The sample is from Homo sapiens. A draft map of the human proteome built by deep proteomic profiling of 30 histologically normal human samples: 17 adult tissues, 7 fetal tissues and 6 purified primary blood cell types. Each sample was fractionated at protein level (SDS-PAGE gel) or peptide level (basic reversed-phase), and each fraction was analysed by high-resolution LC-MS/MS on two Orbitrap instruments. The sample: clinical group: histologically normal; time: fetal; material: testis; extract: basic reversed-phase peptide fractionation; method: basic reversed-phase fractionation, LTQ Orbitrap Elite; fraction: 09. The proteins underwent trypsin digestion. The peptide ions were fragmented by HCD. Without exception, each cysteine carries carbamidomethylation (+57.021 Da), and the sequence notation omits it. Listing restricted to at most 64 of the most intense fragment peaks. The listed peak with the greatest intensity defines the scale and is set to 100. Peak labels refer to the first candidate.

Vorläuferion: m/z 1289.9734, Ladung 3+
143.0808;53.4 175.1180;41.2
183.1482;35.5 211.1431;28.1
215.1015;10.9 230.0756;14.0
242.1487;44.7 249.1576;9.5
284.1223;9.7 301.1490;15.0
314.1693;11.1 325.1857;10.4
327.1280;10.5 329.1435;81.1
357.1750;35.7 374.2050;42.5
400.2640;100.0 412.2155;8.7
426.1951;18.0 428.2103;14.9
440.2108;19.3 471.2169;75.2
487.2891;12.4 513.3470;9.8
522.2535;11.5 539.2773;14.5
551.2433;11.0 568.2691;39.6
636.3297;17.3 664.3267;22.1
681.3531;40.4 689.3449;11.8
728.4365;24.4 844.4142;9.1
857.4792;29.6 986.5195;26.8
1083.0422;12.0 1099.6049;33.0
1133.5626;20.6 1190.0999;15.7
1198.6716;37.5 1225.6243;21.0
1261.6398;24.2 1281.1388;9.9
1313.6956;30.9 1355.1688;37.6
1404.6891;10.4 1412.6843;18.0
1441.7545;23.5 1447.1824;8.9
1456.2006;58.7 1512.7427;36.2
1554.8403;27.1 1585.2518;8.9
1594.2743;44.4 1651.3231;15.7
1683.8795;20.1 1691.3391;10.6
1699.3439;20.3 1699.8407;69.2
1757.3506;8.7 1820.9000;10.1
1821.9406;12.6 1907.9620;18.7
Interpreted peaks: {"175.12": "y1 +R", "400.26": "y3 +PK", "513.35": "y4 +I", "728.44": "y6 +TN", "857.48": "y7 +E", "986.52": "y8 +E", "1099.60": "y9 +L", "1198.67": "y10 +V", "1313.70": "y11 +D", "1441.75": "y12 +Q", "1554.84": "y13 +L", "1683.88": "y14 +E", "1907.96": "y16 +SH", "1083.04": "y19++ +GAE", "1133.56": "y20++ +T", "1190.10": "y21++ +L", "1225.62": "y22++ +A", "1355.17": "y25++ +MGA", "1412.68": "y26++ +D", "1456.20": "y27++ +S", "1512.74": "y28++ +L", "1594.27": "y29++ +Y", "1699.34": "y31++ +PI", "143.08": "b1 +[Carbamyl]-V", "242.15": "b2 +V", "357.18": "b3 +D", "471.22": "b4 +N", "568.27": "b5 +P", "681.35": "b6 +I", "844.41": "b7 +Y", "1281.14": "y24-NH3++", "1447.18": "y27-H2O++", "551.24": "b5-NH3", "664.33": "b6-NH3", "183.15": "internal-PI-CO", "211.14": "internal-PI", "215.10": "internal-VD", "230.08": "internal-DN", "325.19": "internal-NPI", "327.13": "internal-DNP", "329.14": "internal-VDN", "374.21": "internal-PIY", "426.20": "internal-VDNP", "440.21": "internal-DNPI", "487.29": "internal-PIYL", "689.34": "internal-PIYLSD", "1699.84": "y31++ 13C"}
Ranking: {"[Carbamyl]-VVDNPIYLSDMGAALTGAESHELQDVLEETNIPKR": 0.99}
Modified residues: carbamylation on the N-terminus | Backbone bonds with an ion: 27 of 34 | From protein: Lon protease homolog, mitochondrial (LONP1, P36776) | Location: 324-358 | Taxon: Homo sapiens | Neutral mass: 3866.898 Da